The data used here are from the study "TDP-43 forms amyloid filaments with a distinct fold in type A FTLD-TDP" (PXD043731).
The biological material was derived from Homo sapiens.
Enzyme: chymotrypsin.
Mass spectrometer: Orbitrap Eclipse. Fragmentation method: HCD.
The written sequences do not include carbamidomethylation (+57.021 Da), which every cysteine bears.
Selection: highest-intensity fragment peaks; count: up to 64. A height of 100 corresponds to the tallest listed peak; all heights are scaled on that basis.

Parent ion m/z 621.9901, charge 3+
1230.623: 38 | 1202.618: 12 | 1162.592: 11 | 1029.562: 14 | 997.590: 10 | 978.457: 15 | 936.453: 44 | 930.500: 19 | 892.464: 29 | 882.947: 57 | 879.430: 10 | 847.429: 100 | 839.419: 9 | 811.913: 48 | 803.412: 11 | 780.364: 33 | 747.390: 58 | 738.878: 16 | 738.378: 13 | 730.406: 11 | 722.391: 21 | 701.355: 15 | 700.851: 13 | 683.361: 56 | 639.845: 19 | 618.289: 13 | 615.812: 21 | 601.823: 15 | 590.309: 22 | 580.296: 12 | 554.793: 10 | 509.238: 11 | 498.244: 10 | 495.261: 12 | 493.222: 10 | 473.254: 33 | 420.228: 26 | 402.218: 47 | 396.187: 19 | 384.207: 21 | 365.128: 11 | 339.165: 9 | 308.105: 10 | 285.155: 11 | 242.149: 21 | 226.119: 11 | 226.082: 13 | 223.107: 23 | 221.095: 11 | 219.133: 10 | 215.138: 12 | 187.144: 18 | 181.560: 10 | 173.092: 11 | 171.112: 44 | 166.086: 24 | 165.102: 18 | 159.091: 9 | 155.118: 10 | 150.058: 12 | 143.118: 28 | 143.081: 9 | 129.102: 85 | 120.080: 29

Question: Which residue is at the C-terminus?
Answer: Tyrosine (Y)

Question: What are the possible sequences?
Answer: VAAEQSVALGEEVRRSY
P(correct): 0.99
Other contenders: none

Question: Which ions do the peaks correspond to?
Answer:
y15^2+	847.429
y13^2+	747.390
y16^2+	882.947
y12^2+	683.361
y14^2+	811.913
b2	171.112
a2	143.118
y10^2+	590.309
b3	242.149
y11^2+	639.845
y13-NH3^2+	738.878
y8-NH3	978.457
b8-H2O	738.378
y10-NH3	1162.592
y8^2+	498.244
y9^2+	554.793

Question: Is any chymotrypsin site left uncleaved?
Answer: Yes, 1; the enzyme did not cut after L9.

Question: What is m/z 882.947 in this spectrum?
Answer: The peak at m/z 882.947 is the ion y16^2+, which here means the last 16 residues (AAEQSVALGEEVRRSY), charge 2+.

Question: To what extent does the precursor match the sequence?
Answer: Error -0.1 ppm vs. calculated m/z 621.9902.

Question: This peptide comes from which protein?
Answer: Heat shock 70 kDa protein 12B (HSPA12B, Q96MM6), residues 578 to 594.